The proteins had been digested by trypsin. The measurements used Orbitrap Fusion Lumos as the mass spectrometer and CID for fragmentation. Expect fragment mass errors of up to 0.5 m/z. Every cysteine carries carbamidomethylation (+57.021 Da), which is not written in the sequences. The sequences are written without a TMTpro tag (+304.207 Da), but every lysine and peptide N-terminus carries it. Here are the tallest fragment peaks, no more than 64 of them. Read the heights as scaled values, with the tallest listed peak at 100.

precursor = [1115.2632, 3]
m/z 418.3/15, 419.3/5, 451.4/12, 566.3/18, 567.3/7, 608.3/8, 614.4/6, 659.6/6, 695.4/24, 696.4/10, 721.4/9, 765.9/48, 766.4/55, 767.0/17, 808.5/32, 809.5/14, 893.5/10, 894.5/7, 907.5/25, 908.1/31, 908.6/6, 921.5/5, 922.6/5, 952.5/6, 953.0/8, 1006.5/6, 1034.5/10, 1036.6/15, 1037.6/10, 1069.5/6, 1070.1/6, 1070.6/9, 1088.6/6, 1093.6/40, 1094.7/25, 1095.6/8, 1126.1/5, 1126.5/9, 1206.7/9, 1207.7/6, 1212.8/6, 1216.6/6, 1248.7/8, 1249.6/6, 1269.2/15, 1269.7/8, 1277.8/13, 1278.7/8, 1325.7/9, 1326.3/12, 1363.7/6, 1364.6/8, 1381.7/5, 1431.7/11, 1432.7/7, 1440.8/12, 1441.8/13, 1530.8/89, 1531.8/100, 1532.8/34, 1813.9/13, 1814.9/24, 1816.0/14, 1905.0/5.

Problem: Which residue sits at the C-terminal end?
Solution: Lysine, symbol K.

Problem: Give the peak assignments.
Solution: y1+ 451.4, y2+ 566.3, y3+ 695.4, y4+ 808.5, y5+ 921.5, y6+ 1036.6, y7+ 1093.6, y8+ 1206.7, y9+ 1277.8, y10+ 1440.8, y10++ 721.4, y13+ 1813.9, y13++ 907.5, b1+ 418.3, b3+ 614.4, b7+ 1088.6, b8+ 1216.6, b10+ 1431.7, b11+ 1530.8, b11++ 765.9, b14++ 952.5, b15++ 1034.5, b16++ 1069.5, b17++ 1126.5, y19-H2O++ 1248.7, b7-H2O+ 1070.6, b1+ isotope 419.3, y2+ isotope 567.3, y3+ isotope 696.4, y4+ isotope 809.5, y6+ isotope 1037.6, y7+ isotope 1094.7, y8+ isotope 1207.7, y9+ isotope 1278.7, b10+ isotope 1432.7, y10+ isotope 1441.8, b11+ isotope 1531.8

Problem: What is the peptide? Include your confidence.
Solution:
- IPVTDEEQTNVPYIYAIGDILEDK (confidence 0.99)

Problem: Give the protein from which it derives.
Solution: Thioredoxin reductase 1, cytoplasmic (TXNRD1, Q16881), residues 466 to 489.

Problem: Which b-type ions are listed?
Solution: b1, b3, b7, b8, b10, b11, b14, b15, b16 and b17.